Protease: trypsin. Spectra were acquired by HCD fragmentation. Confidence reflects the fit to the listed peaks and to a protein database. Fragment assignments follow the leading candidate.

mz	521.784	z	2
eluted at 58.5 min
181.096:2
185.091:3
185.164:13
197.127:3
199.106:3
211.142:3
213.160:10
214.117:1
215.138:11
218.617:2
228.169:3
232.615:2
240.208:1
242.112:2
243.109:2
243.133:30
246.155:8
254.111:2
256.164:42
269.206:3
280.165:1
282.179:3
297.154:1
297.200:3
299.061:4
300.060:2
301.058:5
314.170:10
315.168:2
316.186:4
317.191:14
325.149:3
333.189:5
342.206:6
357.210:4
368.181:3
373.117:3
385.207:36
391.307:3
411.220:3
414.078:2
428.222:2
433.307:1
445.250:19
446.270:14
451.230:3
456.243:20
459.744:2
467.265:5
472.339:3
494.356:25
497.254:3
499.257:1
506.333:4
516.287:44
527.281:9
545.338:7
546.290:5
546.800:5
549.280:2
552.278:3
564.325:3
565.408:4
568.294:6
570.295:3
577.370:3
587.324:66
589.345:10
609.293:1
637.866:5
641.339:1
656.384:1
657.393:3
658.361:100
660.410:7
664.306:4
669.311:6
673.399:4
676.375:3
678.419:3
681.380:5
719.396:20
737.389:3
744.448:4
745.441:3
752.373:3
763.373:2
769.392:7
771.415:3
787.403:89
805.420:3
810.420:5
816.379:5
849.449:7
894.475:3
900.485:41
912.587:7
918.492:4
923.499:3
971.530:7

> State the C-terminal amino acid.
Arginine (R)

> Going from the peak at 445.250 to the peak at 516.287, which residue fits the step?
The separation is 71.037, consistent with alanine (A) at residue mass 71.037.

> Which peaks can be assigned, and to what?
m/z 246.155: y2
m/z 317.191: y3
m/z 445.250: y4
m/z 516.287: y5
m/z 587.324: y6
m/z 658.361: y7
m/z 787.403: y8
m/z 900.485: y9
m/z 256.164: b2
m/z 385.207: b3
m/z 456.243: b4
m/z 527.281: b5
m/z 428.222: y4-NH3
m/z 499.257: y5-NH3
m/z 570.295: y6-NH3
m/z 641.339: y7-NH3
m/z 769.392: y8-H2O
m/z 228.169: a2
m/z 357.210: a3
m/z 214.117: int(AAA)
m/z 215.138: int(LE-CO)
m/z 243.133: int(LE)
m/z 314.170: int(LEA)

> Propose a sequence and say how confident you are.
[+43.0058]-VLEAAAQAAR - almost certain

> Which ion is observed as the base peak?
For m/z 658.361, the assignment is y7: the last 7 residues (AAAQAAR), charge 1+.

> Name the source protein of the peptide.
Exosome complex component RRP41 (EXOSC4, Q9NPD3), residues 213 to 222.

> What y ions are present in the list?
y2, y3, y4, y5, y6, y7, y8 and y9.